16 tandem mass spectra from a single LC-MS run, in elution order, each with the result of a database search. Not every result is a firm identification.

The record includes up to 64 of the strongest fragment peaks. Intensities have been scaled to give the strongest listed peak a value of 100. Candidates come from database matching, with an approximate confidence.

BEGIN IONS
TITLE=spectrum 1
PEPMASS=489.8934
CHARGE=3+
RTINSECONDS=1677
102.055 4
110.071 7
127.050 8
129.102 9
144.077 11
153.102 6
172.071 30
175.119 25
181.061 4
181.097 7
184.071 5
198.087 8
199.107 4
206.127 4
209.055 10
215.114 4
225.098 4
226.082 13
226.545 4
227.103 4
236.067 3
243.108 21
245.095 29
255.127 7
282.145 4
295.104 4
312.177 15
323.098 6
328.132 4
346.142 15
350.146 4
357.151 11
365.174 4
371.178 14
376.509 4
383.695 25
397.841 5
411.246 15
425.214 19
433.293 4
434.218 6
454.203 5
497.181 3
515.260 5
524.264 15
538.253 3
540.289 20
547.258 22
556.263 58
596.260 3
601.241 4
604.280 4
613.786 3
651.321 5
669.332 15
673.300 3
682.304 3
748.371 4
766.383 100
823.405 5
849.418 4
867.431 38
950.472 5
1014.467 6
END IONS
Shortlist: none found

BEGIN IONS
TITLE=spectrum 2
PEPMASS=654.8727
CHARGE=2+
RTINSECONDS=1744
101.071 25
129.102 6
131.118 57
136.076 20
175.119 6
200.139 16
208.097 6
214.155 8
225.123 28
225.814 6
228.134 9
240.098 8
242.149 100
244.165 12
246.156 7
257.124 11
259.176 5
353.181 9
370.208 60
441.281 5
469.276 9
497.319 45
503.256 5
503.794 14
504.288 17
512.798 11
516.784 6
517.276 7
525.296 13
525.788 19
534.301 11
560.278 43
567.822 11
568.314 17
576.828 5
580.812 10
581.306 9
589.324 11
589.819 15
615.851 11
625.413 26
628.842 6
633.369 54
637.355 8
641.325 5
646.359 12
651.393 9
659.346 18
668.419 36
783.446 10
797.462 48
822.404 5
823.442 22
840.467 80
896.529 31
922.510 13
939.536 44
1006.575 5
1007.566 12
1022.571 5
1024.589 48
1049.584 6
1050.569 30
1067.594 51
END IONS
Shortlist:
* LQQVGDK[Carbamyl]PRPK: 0.90
Stretches of unproven order: L1-Q2, P8-R9, P10-K11
Fragment ions:
  101.07 immonium Q
  129.10 y1-H2O
  200.14 internal-QV-CO
  214.16 a2
  225.12 b2-NH3
  228.13 internal-QV
  242.15 b2
  244.17 y2
  257.12 internal-QQ
  353.18 b3-NH3
  370.21 b3
  441.28 a4
  469.28 b4
  497.32 y4
  525.30 y9-H2O++
  525.79 y9-NH3++
  534.30 y9++
  589.32 y10-H2O++
  589.82 y10-NH3++
  641.33 b6
  646.36 prec-NH3++
  651.39 y5-NH3
  668.42 y5
  783.45 y6
  823.44 y7-NH3
  840.47 y7
  922.51 y8-NH3
  939.54 y8
  1049.58 y9-H2O
  1050.57 y9-NH3
  1067.59 y9

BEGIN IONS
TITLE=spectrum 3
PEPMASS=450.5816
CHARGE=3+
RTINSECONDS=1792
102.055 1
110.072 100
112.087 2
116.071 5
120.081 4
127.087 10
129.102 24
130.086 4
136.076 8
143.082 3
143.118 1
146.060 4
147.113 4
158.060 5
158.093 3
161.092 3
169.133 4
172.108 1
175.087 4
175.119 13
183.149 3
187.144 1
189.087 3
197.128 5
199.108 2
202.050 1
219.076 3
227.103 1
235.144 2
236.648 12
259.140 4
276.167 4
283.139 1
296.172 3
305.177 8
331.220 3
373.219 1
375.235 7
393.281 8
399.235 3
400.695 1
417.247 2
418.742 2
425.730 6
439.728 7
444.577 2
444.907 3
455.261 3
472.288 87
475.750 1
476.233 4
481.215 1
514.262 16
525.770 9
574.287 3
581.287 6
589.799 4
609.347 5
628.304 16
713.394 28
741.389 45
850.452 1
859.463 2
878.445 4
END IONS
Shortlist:
* RIEN[Deamidated]GGLHPVTR: 0.90
Stretches of unproven order: R1-E3
Fragment ions:
  102.06 immonium E
  110.07 immonium H
  112.09 immonium R-NH3
  127.09 b2-NH3++
  158.09 y1-NH3
  169.13 internal-PV-CO
  175.12 y1
  197.13 internal-PV
  236.65 y4++
  259.14 y2-NH3
  276.17 y2
  296.17 y5-H2O++
  305.18 y5++
  375.24 y3
  399.24 b3
  418.74 y8++
  439.73 b8++
  444.58 prec-H2O+++
  444.91 prec-NH3+++
  455.26 y4-NH3
  472.29 y4
  514.26 b4
  609.35 y5
  628.30 b6
  713.39 a7
  741.39 b7
  850.45 a8
  878.45 b8

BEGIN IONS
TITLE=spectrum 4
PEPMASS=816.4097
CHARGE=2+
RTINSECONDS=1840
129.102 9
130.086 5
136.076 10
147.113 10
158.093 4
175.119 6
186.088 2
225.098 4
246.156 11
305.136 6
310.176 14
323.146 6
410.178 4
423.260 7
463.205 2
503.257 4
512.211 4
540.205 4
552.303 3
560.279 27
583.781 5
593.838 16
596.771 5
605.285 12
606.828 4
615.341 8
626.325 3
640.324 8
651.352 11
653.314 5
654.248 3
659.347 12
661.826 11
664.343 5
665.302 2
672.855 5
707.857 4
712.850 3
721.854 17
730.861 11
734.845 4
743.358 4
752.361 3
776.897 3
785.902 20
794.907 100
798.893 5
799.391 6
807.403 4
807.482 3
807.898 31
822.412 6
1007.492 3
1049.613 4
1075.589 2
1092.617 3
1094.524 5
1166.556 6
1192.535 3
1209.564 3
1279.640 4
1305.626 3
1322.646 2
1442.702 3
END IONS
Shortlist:
* ATDDHNK[Carbamyl]RVELYK: 0.90
Stretches of unproven order: A1-D3, K7-V9
Fragment ions:
  129.10 y1-H2O
  130.09 y1-NH3
  136.08 immonium Y
  147.11 y1
  310.18 y2
  423.26 y3
  512.21 a5
  540.21 b5
  552.30 y4
  596.77 b10-NH3++
  605.29 b10++
  606.83 y9-NH3++
  615.34 y9++
  653.31 b11-NH3++
  654.25 b6
  661.83 b11++
  664.34 y10-NH3++
  672.86 y10++
  721.85 y11-NH3++
  734.85 b12-NH3++
  743.36 b12++
  807.40 prec-H2O++
  807.90 prec-NH3++
  1075.59 y8-NH3
  1092.62 y8
  1192.54 b10-NH3
  1209.56 b10
  1305.63 b11-NH3
  1322.65 b11
  1442.70 y11-NH3

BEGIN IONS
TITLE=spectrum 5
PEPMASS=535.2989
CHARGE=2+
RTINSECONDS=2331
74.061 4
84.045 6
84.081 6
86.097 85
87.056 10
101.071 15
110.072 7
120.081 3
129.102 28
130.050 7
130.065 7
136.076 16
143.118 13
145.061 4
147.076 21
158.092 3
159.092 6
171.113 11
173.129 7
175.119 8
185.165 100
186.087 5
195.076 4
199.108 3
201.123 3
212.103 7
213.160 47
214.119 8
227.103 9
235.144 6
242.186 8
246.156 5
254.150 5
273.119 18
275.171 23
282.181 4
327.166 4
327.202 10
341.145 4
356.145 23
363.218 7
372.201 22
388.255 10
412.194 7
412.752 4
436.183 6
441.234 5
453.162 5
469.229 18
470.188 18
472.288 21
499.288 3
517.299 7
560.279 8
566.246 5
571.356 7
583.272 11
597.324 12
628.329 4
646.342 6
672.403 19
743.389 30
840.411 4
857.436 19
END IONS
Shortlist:
* LVNPEELKQ: 0.99
Cleavage: one end was not made by the enzyme
Stretches of unproven order: L1-V2
Fragment ions:
  84.05 immonium E-H2O
  84.08 immonium K-NH3
  86.10 immonium L/I
  87.06 immonium N
  101.07 immonium Q
  130.05 y1-NH3
  147.08 y1
  185.17 a2
  199.11 internal-PE-CO
  212.10 internal-NP
  213.16 b2
  214.12 internal-VN
  227.10 internal-PE
  242.19 internal-LK
  275.17 y2
  327.20 b3
  341.15 internal-NPE
  356.15 internal-PEE
  372.20 y6++
  388.26 y3
  469.23 internal-PEEL
  470.19 internal-NPEE
  499.29 y4-H2O
  517.30 y4
  597.32 internal-PEELK
  628.33 y5-H2O
  646.34 y5
  743.39 y6
  840.41 y7-NH3
  857.44 y7

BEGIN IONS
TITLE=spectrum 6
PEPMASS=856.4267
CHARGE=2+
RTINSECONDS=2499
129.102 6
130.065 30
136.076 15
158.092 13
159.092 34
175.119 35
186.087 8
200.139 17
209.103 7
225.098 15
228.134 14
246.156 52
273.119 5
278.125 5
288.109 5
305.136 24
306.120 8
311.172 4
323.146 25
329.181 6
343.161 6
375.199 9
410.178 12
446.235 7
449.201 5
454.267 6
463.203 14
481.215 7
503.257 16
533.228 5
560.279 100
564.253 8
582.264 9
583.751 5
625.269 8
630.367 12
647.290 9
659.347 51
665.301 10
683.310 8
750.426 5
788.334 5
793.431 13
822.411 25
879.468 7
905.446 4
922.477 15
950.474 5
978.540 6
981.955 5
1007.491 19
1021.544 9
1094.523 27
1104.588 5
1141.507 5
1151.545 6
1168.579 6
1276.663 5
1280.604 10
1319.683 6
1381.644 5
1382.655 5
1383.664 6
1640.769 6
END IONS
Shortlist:
* NLTSQM[Oxidation]VEYGQVK[Carbamyl]R: 0.70
Fragment ions:
  136.08 immonium Y
  158.09 y1-NH3
  175.12 y1
  200.14 a2
  228.13 b2
  311.17 b3-H2O
  329.18 b3
  449.20 internal-VEYG
  630.37 y5
  793.43 y6
  905.45 y7-NH3
  922.48 y7
  1021.54 y8
  1151.55 y9-NH3
  1168.58 y9
  1383.66 y11

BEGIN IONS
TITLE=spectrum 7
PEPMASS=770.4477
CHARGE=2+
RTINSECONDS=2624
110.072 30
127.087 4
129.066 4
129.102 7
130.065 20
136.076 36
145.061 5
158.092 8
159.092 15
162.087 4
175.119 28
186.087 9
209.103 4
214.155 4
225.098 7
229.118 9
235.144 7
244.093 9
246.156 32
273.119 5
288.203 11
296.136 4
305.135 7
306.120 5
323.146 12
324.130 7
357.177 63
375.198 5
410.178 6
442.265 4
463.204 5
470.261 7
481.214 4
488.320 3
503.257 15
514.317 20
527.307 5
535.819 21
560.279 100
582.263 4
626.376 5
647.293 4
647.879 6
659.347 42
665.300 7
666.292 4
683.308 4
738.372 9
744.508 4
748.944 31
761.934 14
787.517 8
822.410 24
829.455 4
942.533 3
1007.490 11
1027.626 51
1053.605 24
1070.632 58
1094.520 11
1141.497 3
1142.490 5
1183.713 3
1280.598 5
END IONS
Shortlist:
* LDQLPADKK[Carbamyl]TVLR: 0.40
* LDQLPADK[Carbamyl]KTVLR: 0.40
Fragment ions for the leading candidate:
  158.09 y1-NH3
  175.12 y1
  229.12 b2
  288.20 y2
  357.18 b3
  442.27 a4
  470.26 b4
  488.32 y4
  527.31 y9-NH3++
  535.82 y9++
  647.88 y11-NH3++
  761.93 prec-NH3++
  787.52 y6
  1053.61 y9-NH3
  1070.63 y9
  1183.71 y10

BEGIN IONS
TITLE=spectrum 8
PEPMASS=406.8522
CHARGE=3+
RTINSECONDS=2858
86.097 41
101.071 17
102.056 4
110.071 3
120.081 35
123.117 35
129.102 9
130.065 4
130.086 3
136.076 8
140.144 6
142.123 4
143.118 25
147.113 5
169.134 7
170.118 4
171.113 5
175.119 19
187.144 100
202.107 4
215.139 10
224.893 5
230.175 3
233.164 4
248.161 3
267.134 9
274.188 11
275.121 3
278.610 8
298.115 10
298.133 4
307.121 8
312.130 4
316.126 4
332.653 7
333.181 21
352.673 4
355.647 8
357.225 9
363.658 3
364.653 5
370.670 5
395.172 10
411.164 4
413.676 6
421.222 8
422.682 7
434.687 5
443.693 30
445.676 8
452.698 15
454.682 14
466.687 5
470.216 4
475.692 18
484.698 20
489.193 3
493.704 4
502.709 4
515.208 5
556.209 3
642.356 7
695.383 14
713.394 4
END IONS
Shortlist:
* TLFEPGEM[Oxidation]VR plus an aluminium ion in place of three protons (+23.958 Da), site not determined: 0.90
Fragment ions:
  86.10 immonium L/I
  102.06 immonium E
  120.08 immonium F
  175.12 y1
  187.14 a2
  215.14 b2
  274.19 y2
  278.61 y4-H2O++
  307.12 y5-H2O++
  316.13 y5++
  332.65 y6-CH4SO++
  355.65 y6-H2O++
  357.23 y3-CH4SO
  364.65 y6++
  421.22 y3
  493.70 y8-H2O++
  502.71 y8++
  556.21 y4-H2O

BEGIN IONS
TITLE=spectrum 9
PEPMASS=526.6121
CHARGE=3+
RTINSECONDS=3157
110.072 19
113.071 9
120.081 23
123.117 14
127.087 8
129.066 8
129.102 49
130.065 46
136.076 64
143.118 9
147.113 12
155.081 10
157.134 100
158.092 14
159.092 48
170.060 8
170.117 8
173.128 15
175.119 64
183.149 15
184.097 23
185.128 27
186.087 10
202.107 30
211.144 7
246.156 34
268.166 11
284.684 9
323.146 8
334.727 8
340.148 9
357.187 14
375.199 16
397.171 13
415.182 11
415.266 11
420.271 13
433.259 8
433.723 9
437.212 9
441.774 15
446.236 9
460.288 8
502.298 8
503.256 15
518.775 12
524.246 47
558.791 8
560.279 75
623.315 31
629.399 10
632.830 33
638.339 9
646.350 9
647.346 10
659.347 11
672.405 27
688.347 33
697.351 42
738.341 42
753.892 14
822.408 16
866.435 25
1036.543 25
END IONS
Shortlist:
* ALEK[Succinyl]GIKDVSFDR: 0.90
Stretches of unproven order: G5-I6, F11-D12
Fragment ions:
  120.08 immonium F
  157.13 a2
  158.09 y1-NH3
  175.12 y1
  185.13 b2
  397.17 internal-EK[Succinyl]G-H2O
  415.18 internal-EK[Succinyl]G
  433.72 y7++
  437.21 y3
  518.78 y9++
  524.25 y4
  623.32 y5
  632.83 y10++
  688.35 y11-H2O++
  697.35 y11++
  738.34 y6
  753.89 y12++
  866.44 y7
  1036.54 y9

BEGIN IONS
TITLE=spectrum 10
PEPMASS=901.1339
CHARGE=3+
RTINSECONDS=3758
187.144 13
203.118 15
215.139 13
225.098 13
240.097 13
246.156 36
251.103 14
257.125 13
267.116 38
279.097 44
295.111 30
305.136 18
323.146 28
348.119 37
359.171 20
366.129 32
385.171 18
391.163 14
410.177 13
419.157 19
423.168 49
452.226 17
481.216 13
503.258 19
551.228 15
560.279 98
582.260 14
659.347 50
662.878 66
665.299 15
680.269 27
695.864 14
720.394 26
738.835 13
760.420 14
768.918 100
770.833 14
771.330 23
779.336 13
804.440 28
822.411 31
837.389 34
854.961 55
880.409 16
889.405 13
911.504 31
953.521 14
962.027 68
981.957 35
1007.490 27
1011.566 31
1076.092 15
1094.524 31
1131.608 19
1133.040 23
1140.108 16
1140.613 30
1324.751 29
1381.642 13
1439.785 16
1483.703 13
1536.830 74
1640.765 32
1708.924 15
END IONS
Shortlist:
* M[Oxidation]FQQEVTITAPN[Deamidated]GLHTRPAAQFVK: 0.90
Stretches of unproven order: M1-F2, G13-K24
Fragment ions:
  187.14 internal-TI-CO
  215.14 internal-TI
  257.13 internal-QQ
  267.12 a2
  295.11 b2
  359.17 b3-CH4SO
  385.17 internal-TAPN[Deamidated]
  423.17 b3
  551.23 b4
  662.88 y12++
  680.27 b5
  720.39 y13++
  768.92 y14++
  779.34 b6
  804.44 y15++
  854.96 y16++
  911.50 y17++
  953.52 y18-NH3++
  962.03 y18++
  1011.57 y19++
  1076.09 y20++
  1094.52 b9
  1131.61 y21-NH3++
  1140.11 y21++
  1140.61 y21++ isotope
  1324.75 y12
  1439.79 y13
  1536.83 y14
  1708.92 y16

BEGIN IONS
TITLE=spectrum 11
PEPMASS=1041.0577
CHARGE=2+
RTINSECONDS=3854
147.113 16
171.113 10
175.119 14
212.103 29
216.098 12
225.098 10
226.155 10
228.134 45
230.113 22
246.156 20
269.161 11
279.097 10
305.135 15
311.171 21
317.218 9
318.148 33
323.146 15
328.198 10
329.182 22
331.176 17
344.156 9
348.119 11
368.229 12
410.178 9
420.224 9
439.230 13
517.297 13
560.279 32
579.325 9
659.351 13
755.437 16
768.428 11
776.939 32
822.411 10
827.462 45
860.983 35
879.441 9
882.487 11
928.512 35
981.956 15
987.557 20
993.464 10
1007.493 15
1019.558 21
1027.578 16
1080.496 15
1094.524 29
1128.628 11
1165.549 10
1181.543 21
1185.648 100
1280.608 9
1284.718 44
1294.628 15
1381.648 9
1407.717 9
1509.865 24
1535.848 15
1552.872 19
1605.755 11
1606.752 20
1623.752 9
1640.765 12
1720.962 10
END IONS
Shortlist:
* GLM[Oxidation]PNPK[Carbamyl]VGTVTPNVAEAVK: 0.90
Stretches of unproven order: G1-L2, P4-N5, P6-K7, P13-V15, A16-E17, A18-V19
Fragment ions:
  147.11 y1
  171.11 b2
  311.17 internal-PNV
  317.22 y3
  318.15 b3
  328.20 internal-K[Carbamyl]VG
  368.23 internal-PK[Carbamyl]V
  517.30 y5
  579.33 internal-PNPK[Carbamyl]V
  768.43 y15-NH3++
  776.94 y15++
  827.46 y8
  879.44 b8-NH3
  882.49 y17++
  928.51 y9
  1027.58 y10
  1128.63 y11
  1185.65 y12
  1284.72 y13
  1535.85 y15-NH3
  1552.87 y15

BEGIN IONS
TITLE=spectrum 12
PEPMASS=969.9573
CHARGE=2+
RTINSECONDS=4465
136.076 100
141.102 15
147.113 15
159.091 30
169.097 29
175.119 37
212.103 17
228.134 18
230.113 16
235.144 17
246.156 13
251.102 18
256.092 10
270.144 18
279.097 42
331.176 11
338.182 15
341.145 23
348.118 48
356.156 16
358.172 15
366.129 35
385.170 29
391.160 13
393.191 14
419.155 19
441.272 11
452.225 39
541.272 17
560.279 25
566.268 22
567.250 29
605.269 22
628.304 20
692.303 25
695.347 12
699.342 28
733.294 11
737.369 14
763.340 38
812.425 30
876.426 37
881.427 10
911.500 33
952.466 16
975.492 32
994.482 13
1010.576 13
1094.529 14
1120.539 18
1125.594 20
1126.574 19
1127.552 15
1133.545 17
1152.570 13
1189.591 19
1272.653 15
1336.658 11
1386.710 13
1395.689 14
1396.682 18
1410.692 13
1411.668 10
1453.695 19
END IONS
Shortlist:
* K[Carbamyl]GEMNFDVVIASPDAM[Oxidation]R: 0.85
Stretches of unproven order: K1-E3, M4-N5, D7-V8, P13-D14, A15-M16
Fragment ions:
  175.12 y1
  212.10 b2-NH3
  341.15 b3-NH3
  358.17 b3
  393.19 y3
  541.27 y5-CH4SO
  605.27 y5
  628.30 y6-CH4SO
  692.30 y6
  699.34 y7-CH4SO
  733.29 b6-NH3
  763.34 y7
  812.43 y8-CH4SO
  876.43 y8
  911.50 y9-CH4SO
  975.49 y9
  1125.59 y11-CH4SO
  1189.59 y11
  1272.65 y12-CH4SO
  1336.66 y12

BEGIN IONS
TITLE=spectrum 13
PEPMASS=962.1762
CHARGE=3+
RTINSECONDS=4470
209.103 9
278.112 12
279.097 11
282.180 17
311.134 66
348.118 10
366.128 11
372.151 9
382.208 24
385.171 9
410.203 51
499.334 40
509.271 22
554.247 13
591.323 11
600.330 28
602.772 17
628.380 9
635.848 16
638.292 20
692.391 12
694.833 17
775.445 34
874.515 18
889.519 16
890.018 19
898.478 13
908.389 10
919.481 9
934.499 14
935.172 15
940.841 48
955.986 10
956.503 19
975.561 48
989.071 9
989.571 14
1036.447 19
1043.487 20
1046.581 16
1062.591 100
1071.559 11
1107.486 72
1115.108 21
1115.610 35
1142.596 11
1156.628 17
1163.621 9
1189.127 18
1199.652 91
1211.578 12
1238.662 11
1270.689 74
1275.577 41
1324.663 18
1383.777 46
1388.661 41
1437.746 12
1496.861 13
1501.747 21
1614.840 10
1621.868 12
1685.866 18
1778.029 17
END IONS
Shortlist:
* Q[Ammonia-loss]AQVVMHDQAPALIIAHSTVYEPVRK: 0.15
* QAQ[Ammonia-loss]VVMHDQAPALIIAHSTVYEPVRK: 0.15
* QAQVVMHDQ[Ammonia-loss]APALIIAHSTVYEPVRK: 0.05
Fragment ions for the leading candidate:
  311.13 b3
  382.21 a4
  410.20 b4
  499.33 y4
  509.27 b5
  628.38 y5
  956.50 prec-NH3+++

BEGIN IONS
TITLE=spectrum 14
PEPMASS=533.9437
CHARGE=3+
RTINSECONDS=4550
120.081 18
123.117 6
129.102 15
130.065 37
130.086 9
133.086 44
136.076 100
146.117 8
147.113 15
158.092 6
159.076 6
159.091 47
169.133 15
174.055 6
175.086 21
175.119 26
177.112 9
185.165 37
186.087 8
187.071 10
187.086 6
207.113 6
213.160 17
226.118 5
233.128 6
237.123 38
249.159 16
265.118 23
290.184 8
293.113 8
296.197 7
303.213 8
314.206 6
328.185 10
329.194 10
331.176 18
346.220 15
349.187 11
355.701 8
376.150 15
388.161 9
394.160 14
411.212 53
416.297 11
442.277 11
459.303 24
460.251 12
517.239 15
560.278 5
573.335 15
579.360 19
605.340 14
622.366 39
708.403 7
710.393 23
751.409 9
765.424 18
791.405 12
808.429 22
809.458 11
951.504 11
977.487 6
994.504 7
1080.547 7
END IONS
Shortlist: no peptide assigned

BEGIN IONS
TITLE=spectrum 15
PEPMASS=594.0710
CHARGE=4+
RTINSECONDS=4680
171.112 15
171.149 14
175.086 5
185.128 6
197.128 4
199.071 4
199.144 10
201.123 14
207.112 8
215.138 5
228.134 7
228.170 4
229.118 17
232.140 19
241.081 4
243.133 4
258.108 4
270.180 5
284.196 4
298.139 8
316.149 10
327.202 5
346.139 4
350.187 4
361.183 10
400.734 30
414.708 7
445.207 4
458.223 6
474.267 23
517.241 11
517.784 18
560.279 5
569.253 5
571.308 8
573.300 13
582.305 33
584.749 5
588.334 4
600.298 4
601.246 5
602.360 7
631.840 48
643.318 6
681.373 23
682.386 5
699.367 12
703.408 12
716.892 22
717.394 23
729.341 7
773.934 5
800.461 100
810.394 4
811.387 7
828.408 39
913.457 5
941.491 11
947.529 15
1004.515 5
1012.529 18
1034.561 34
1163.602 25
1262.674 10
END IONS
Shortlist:
* [Carbamyl]-VKEDLAELAVVESFPTKIEGR: 0.45
* VK[Carbamyl]EDLAELAVVESFPTKIEGR: 0.05
Fragment ions for the leading candidate:
  171.11 internal-AV
  171.15 internal-VV-CO
  185.13 internal-LA
  199.14 internal-VV
  201.12 internal-DL-CO
  215.14 internal-EL-CO
  229.12 internal-DL
  232.14 y2
  243.13 internal-EL
  270.18 internal-AVV
  284.20 internal-LAV
  298.14 internal-VES-H2O
  316.15 internal-VES
  327.20 internal-PTK
  350.19 b6++
  361.18 y3
  400.73 y7++
  414.71 b7++
  474.27 y4
  517.78 y9++
  573.30 y10-H2O++
  582.31 y10++
  602.36 y5
  631.84 y11++
  681.37 y12++
  699.37 b6
  703.41 y6
  716.89 y13++
  717.39 y13++ isotope
  800.46 y7
  810.39 b7-H2O
  811.39 b7-NH3
  828.41 b7
  941.49 b8
  947.53 y8
  1012.53 b9
  1034.56 y9
  1163.60 y10
  1262.67 y11

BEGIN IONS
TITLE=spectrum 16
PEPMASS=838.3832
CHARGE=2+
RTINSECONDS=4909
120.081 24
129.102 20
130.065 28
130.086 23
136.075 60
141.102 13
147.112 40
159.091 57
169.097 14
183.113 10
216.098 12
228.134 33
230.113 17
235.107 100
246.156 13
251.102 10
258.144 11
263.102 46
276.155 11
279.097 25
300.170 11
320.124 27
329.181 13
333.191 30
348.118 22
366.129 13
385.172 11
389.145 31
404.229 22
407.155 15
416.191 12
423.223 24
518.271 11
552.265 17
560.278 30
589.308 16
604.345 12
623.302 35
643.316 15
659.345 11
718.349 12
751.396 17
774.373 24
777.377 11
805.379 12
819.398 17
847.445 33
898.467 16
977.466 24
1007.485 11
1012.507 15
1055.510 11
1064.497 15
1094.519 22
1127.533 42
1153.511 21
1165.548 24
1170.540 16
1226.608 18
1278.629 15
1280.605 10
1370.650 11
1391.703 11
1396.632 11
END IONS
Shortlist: not identified

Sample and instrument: Proteolysis was carried out with trypsin. Precursors were fragmented using HCD; instrument: Q Exactive HF.